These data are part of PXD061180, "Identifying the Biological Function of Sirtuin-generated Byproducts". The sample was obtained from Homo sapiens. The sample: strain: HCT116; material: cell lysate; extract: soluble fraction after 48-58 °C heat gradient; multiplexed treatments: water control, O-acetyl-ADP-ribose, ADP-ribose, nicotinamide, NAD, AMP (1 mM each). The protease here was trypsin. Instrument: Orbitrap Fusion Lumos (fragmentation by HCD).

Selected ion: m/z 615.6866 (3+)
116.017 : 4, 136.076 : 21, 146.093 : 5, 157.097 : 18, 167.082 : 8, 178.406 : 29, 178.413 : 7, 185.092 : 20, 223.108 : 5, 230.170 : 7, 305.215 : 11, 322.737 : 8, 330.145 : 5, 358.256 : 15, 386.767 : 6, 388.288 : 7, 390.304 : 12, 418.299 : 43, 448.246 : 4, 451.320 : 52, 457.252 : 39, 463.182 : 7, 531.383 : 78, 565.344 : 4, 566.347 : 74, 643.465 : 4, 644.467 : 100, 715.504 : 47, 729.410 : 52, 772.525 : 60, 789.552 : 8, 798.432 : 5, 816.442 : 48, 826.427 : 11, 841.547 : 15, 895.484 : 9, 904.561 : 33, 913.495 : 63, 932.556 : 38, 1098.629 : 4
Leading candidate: [TMTpro]-ILLAGC[Carbamidomethyl]PSYDK[TMTpro] (confident)
Monoisotopic mass: 1844.0363 Da
Mass error: +0.9 ppm
Cleavages seen: 10 of 10
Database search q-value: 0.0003
Source protein: Bifunctional UDP-N-acetylglucosamine 2-epimerase/N-acetylmannosamine kinase (GNE, Q9Y223)
Protein positions: 178-188
Organism: Homo sapiens
Residues the ladder does not order: none
Annotated peaks:
- y1, 451.320
- y2, 566.347
- y3, 729.410
- y4, 816.442
- y5, 913.495
- y5++, 457.252
- b1, 418.299
- b2, 531.383
- b3, 644.467
- b4, 715.504
- b5, 772.525
- b6, 932.556
- y4-H2O, 798.432
- y5-H2O, 895.484
- y5-H2O++, 448.246
- b8-H2O, 1098.629
- a1, 390.304
- a6, 904.561
- PS-CO internal, 157.097
- PS-H2O internal, 167.082
- PS internal, 185.092
- PSYD internal, 463.182
- immonium Y, 136.076
- intact tag, 305.215